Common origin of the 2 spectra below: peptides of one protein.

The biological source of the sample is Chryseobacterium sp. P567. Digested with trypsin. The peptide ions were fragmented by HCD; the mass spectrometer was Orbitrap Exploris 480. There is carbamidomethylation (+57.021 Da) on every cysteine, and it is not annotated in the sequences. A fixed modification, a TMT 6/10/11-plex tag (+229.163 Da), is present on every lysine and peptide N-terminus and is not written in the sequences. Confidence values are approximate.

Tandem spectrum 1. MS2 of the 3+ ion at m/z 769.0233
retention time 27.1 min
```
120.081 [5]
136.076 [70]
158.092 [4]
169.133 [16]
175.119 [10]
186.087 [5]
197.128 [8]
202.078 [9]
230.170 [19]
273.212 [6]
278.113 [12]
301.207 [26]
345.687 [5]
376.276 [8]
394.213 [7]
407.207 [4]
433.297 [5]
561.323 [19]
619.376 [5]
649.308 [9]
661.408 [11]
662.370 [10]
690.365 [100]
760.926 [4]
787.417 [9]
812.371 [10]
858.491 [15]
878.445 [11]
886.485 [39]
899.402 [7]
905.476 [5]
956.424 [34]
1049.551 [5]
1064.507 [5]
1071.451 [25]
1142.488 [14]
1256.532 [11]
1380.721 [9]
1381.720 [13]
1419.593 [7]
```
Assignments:
- b4, 690.365
- imm(Y), 136.076
- b6, 886.485
- y8, 956.424
- b1, 301.207
- y9, 1071.451
- b3, 561.323
- tag ion, 230.170
- internal PV-CO, 169.133
- a6, 858.491
- y10, 1142.488
- internal YN, 278.113
- y11, 1256.532
- y1, 175.119
- a4, 662.370
- y6, 812.371
- b5, 787.417
- y5, 649.308
- internal PV, 197.128
- y7, 899.402
- y12, 1419.593
- a1, 273.212
- internal NA, 186.087
- b7, 1049.551
- y1-NH3, 158.092
- y3, 407.207
Suggested sequence: APYEPVYNADGSYNQTMR
Estimated confidence: high

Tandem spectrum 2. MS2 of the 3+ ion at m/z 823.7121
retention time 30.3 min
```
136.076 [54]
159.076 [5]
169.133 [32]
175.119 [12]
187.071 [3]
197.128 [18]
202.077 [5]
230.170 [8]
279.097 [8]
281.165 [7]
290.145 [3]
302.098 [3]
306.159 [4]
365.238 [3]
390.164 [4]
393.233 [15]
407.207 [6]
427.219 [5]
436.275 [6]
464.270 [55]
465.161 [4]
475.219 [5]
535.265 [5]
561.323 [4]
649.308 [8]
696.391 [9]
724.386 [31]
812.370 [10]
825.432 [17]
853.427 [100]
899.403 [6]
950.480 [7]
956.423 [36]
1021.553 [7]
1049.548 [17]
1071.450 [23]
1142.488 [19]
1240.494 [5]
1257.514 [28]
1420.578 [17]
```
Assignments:
- b5, 853.427
- b2, 464.270
- imm(Y), 136.076
- y8, 956.423
- internal PV-CO, 169.133
- b4, 724.386
- y11, 1257.514
- y9, 1071.450
- y10, 1142.488
- internal PV, 197.128
- y12, 1420.578
- a5, 825.432
- b7, 1049.548
- b1, 393.233
- y1, 175.119
- y6, 812.370
- a4, 696.391
- tag ion, 230.170
- internal YN(deam), 279.097
- y5, 649.308
- b6, 950.480
- a7, 1021.553
- y3, 407.207
- y7, 899.403
- a2, 436.275
- y4, 535.265
- internal PVYN(deam), 475.219
- internal N(deam)A-CO, 159.076
- y11-NH3, 1240.494
- b3, 561.323
- y2, 306.159
- internal YN(deam)AD, 465.161
- internal PYE, 390.164
- internal N(deam)AD, 302.098
- a1, 365.238
- internal N(deam)A, 187.071
Suggested sequence: YAPYEPVYN(deam)ADGSYNQTMR
Estimated confidence: very high

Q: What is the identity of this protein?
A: SusC/RagA family TonB-linked outer membrane protein (EU348_04210, A0A411DJ50, Chryseobacterium indologenes).

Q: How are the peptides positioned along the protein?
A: YAPYEPVYNADGSYNQTMR (322-340), APYEPVYNADGSYNQTMR (323-340).

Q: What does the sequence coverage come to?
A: Residues covered: 19; residues in the protein: 931; coverage: 2%.